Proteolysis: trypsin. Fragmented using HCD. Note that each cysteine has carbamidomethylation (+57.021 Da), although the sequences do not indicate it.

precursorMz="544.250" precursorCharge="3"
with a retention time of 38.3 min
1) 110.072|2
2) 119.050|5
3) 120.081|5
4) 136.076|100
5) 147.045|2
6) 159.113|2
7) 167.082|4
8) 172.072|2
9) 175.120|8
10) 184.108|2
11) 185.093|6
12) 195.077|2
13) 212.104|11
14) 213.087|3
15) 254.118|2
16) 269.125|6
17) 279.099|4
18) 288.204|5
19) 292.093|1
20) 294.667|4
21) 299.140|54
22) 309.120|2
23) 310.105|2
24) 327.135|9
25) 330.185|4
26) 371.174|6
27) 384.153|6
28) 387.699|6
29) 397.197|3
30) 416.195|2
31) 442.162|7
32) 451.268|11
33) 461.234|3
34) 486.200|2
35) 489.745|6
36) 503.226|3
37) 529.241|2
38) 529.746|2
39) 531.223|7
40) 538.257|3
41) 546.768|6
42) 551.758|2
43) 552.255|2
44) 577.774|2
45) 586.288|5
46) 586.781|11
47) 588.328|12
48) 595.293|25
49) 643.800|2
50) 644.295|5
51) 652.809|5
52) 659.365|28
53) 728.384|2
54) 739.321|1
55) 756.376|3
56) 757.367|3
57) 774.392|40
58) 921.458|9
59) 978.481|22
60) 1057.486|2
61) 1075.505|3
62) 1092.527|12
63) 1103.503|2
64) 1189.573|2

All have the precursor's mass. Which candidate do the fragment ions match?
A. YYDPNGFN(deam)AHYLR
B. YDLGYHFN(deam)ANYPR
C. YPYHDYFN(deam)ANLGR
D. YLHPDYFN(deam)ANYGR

Option A: YYDPNGFN(deam)AHYLR.

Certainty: 99%
Assignments: 110.072 [immonium H], 120.081 [immonium F], 136.076 [immonium Y], 172.072 [internal NG], 175.120 [y1], 184.108 [internal PN-CO], 185.093 [internal DP-CO], 212.104 [internal PN], 213.087 [internal DP], 269.125 [internal PNG], 279.099 [internal YD], 288.204 [y2], 294.667 [y4^2], 299.140 [a2], 327.135 [b2], 330.185 [y5^2], 384.153 [internal DPNG], 387.699 [y6^2], 397.197 [y10^3], 416.195 [internal PNGF], 442.162 [b3], 451.268 [y3], 461.234 [y7^2], 489.745 [y8^2], 531.223 [internal PNGFN(deam)], 538.257 [y9-NH3^2], 546.768 [y9^2], 586.781 [y10-NH3^2], 588.328 [y4], 595.293 [y10^2], 643.800 [y11-H2O^2], 644.295 [y11-NH3^2], 652.809 [y11^2], 659.365 [y5], 757.367 [y6-NH3], 774.392 [y6], 921.458 [y7], 978.481 [y8], 1075.505 [y9-NH3], 1092.527 [y9], 1189.573 [y10]